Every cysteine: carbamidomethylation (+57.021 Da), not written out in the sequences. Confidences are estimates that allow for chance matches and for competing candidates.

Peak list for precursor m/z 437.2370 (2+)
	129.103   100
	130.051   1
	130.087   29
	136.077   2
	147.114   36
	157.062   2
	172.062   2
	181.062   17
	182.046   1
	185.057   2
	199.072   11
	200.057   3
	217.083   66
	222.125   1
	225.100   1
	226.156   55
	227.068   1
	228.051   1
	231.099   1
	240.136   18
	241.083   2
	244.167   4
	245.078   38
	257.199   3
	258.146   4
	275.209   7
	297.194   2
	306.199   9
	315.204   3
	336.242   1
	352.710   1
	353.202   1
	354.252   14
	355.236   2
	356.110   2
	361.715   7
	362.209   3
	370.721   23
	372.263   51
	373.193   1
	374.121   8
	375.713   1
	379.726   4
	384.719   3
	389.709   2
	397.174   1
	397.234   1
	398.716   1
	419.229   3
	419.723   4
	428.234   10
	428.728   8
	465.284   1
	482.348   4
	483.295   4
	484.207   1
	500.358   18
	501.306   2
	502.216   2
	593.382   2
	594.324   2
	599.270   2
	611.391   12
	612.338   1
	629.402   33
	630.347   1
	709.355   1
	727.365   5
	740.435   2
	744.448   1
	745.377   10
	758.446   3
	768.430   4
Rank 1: DEEKPKK
Match confidence: 99%
Close rivals: none in contention
Modifications: none
Monoisotopic mass: 872.4603 Da
Precursor error: -1.0 ppm
Intensity explained: 85%
Peptide ends: one end was not made by the enzyme
Stretches of unproven order: none
Fragment annotation:
* 129.103 = y1-H2O
* 130.087 = y1-NH3
* 147.114 = y1
* 217.083 = a2
* 226.156 = internal KP
* 227.068 = b2-H2O
* 240.136 = internal EK-H2O
* 245.078 = b2
* 257.199 = y2-H2O
* 258.146 = internal EK
* 275.209 = y2
* 306.199 = y5-H2O^2
* 315.204 = y5^2
* 354.252 = y3-H2O
* 355.236 = y3-NH3
* 356.110 = b3-H2O
* 370.721 = y6-H2O^2
* 372.263 = y3
* 374.121 = b3
* 379.726 = y6^2
* 428.234 = precursor-H2O^2
* 428.728 = precursor-NH3^2
* 482.348 = y4-H2O
* 483.295 = internal EKPK
* 484.207 = b4-H2O
* 500.358 = y4
* 502.216 = b4
* 599.270 = b5
* 611.391 = y5-H2O
* 629.402 = y5
* 709.355 = b6-H2O
* 727.365 = b6
* 740.435 = y6-H2O
* 758.446 = y6

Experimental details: Peptides were generated by digestion with trypsin. MS instrument: Orbitrap Exploris 480 | fragmentation: HCD.